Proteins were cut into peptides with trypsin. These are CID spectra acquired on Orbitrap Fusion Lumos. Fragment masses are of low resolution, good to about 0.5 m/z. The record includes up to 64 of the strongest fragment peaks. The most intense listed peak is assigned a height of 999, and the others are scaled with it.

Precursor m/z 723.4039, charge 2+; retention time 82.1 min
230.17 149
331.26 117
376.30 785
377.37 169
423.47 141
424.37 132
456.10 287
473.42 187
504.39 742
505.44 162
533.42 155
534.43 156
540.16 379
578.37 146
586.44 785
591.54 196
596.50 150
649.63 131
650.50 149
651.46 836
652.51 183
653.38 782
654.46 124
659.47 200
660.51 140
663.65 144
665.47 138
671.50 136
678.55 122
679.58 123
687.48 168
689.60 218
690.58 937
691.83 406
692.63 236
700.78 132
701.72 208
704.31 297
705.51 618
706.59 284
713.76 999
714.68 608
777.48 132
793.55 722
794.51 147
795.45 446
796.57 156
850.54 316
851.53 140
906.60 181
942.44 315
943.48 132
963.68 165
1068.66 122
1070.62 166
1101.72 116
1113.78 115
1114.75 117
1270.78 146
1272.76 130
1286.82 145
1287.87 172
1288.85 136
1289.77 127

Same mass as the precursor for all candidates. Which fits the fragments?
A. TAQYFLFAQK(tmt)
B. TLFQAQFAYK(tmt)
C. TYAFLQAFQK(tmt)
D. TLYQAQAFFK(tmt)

Choice C, TYAFLQAFQK(tmt). Matched b and y ions: 4 for A, 3 for B, 10 for C and 5 for D.

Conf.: 99%
Peaks accounted for:
376.30	y1
377.37	y1+i
504.39	y2
505.44	y2+i
578.37	b5-H2O
591.54	y8(2+)
651.46	y3
652.51	y3+i
777.48	b7-H2O
795.45	b7
796.57	b7+i
850.54	y5
851.53	y5+i
942.44	b8
943.48	b8+i
963.68	y6
1070.62	b9